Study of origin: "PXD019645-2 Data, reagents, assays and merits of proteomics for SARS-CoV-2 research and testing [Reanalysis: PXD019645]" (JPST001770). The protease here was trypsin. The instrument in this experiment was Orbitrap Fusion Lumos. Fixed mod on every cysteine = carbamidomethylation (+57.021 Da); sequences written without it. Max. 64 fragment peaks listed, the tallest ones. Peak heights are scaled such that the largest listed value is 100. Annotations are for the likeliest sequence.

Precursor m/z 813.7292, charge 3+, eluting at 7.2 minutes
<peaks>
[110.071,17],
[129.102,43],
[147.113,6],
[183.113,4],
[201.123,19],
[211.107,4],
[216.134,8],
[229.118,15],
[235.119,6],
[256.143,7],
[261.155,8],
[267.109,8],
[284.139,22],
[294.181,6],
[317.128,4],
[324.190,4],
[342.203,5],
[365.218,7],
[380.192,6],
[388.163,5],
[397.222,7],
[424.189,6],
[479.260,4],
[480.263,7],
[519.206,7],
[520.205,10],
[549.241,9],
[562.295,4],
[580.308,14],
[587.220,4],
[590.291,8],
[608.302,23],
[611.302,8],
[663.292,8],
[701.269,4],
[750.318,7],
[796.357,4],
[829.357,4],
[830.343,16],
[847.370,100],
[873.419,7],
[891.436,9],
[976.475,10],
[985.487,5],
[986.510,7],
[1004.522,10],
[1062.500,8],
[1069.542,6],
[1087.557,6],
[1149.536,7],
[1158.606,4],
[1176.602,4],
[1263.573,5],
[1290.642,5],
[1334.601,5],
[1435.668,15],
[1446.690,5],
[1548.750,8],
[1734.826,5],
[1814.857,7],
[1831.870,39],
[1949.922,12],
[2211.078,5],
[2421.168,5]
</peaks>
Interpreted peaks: 147.113 -> y1 | 261.155 -> y2 | 549.241 -> y4 | 663.292 -> y5 | 750.318 -> y6 | 847.370 -> y7 | 424.189 -> y7^2+ | 1062.500 -> y9 | 1149.536 -> y10 | 1263.573 -> y11 | 1334.601 -> y12 | 1435.668 -> y13 | 1548.750 -> y14 | 1734.826 -> y15 | 1831.870 -> y16 | 2211.078 -> y19 | 229.118 -> b2 | 342.203 -> b3 | 608.302 -> b5 | 891.436 -> b7 | 1004.522 -> b8 | 1176.602 -> b10 | 1290.642 -> b11 | 129.102 -> y1-H2O | 829.357 -> y7-H2O | 830.343 -> y7-NH3 | 1814.857 -> y16-NH3 | 211.107 -> b2-H2O | 324.190 -> b3-H2O | 590.291 -> b5-H2O | 873.419 -> b7-H2O | 986.510 -> b8-H2O | 1087.557 -> b9-H2O | 1158.606 -> b10-H2O | 1446.690 -> b13-H2O | 201.123 -> a2 | 580.308 -> a5 | 216.134 -> int. SK | 235.119 -> int. HP | 256.143 -> int. PW-CO | 267.109 -> int. EH | 284.139 -> int. PW | 380.192 -> int. LEH | 397.222 -> int. PWI | 479.260 -> int. VLEH | 587.220 -> int. PSNCQ | 701.269 -> int. PSNCQN | 110.071 -> imm. H
Matches:
1. EVLEHPWITANSSKPSNCQNK, probability 99%
PTMs: only the fixed ones
Error: +0.4 ppm
Explained intensity: 84%
Observed mass: 2438.166 Da